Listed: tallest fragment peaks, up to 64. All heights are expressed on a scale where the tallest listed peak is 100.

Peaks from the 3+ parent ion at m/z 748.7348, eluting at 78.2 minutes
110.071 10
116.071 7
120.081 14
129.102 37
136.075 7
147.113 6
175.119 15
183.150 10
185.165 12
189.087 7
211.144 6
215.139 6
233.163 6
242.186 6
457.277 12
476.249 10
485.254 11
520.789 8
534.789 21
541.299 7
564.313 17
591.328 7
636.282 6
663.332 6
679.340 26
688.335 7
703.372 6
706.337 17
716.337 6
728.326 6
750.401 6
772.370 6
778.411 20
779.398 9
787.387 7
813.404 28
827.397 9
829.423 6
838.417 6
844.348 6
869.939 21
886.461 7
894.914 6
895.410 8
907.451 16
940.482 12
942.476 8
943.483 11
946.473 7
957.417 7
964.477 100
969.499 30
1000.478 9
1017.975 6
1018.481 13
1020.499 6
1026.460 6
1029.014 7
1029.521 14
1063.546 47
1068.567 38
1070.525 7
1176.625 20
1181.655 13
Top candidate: KIPTGAEASNVLVGEVDFLER
Match probability: 99%
Mods: none | Chemical formula: C99H162N26O33 | Mass error: +1.3 ppm | Matched intensity: 52% | Bonds covered: 10 of 20 | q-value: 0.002 | Order not fixed by the main ion series: K1-I2, P3-N10, F18-E20
Peak assignments:
110.071 10 ?
116.071 7 ?
120.081 14 immonium F
129.102 37 ?
136.075 7 ?
147.113 6 ?
175.119 15 y1+
183.150 10 int. IP-CO
185.165 12 ?
189.087 7 ?
211.144 6 int. IP
215.139 6 ?
233.163 6 ?
242.186 6 b2+
457.277 12 ?
476.249 10 b10-H2O++
485.254 11 b10++
520.789 8 ?
534.789 21 b11++
541.299 7 ?
564.313 17 y4+
591.328 7 b12++
636.282 6 ?
663.332 6 ?
679.340 26 y5+
688.335 7 ?
703.372 6 ?
706.337 17 ?
716.337 6 ?
728.326 6 ?
750.401 6 ?
772.370 6 ?
778.411 20 y6+
779.398 9 ?
787.387 7 ?
813.404 28 ?
827.397 9 ?
829.423 6 ?
838.417 6 ?
844.348 6 ?
869.939 21 ?
886.461 7 ?
894.914 6 ?
895.410 8 ?
907.451 16 y7+
940.482 12 ?
942.476 8 ?
943.483 11 ?
946.473 7 y8-H2O+
957.417 7 ?
964.477 100 y8+
969.499 30 b10+
1000.478 9 ?
1017.975 6 ?
1018.481 13 ?
1020.499 6 ?
1026.460 6 ?
1029.014 7 ?
1029.521 14 ?
1063.546 47 y9+
1068.567 38 b11+
1070.525 7 ?
1176.625 20 y10+
1181.655 13 b12+

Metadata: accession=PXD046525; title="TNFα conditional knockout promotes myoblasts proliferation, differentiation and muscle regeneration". Sample from Mus musculus. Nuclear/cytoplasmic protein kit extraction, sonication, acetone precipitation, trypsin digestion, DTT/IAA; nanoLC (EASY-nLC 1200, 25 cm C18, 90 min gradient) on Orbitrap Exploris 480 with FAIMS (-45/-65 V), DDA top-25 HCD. Experimental condition: material: primary myoblasts; genotype: floxed control (Tnf flox); time: 2 days differentiation; extract: cytoplasmic protein fraction. Cleaved with trypsin. Fragmentation: HCD; instrument: Orbitrap Exploris 480.